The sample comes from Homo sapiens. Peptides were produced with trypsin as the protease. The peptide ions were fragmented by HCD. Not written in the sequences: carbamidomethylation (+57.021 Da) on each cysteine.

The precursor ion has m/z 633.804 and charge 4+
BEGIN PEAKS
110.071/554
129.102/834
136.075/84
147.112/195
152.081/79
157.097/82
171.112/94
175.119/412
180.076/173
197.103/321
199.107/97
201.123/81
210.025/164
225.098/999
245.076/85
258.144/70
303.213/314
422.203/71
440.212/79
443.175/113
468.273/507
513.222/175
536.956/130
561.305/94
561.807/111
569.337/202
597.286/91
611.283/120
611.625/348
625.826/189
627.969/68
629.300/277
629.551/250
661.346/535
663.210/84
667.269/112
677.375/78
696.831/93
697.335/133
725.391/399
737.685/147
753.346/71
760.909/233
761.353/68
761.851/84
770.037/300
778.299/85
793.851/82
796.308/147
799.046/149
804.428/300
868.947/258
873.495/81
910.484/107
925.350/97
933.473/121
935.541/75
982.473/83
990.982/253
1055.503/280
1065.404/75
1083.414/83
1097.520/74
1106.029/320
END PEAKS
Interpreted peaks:
110.07: Imm-H
136.08: Imm-Y
171.11: internal-PT-CO
175.12: y1
197.10: a2
199.11: internal-PT
225.10: b2
245.08: internal-ED
258.14: internal-EK
303.21: y2
443.18: internal-PTED
468.27: y7^2
561.31: y9^2
561.81: y9^2 isotope
625.83: y10^2
629.30: prec-H2O^4
629.55: prec-NH3^4
661.35: y11^2
667.27: b6
725.39: y12^2
737.69: y19^3
760.91: y13^2
770.04: y20^3
778.30: b7-H2O
796.31: b7
799.05: y21^3
804.43: y14^2
868.95: y15^2
925.35: b8
933.47: y16^2
935.54: y7
982.47: y17-NH3^2
990.98: y17^2
1055.50: y18^2
1065.40: b10-H2O
1083.41: b10
1097.52: y19-NH3^2
1106.03: y19^2
Call: HSPTEDEESAKAEADAYIREKR
How sure: near certain, 99%
Elemental formula: C105H166N32O41
Share of listed intensity explained: 70%
Backbone bonds with an ion: 16 of 21
Source protein: Microtubule-associated protein 1B (MAP1B, P46821)
Residues: 969-990
Measured neutral mass: 2531.187 Da
Residues the ladder does not order: A14-D15, A16-E20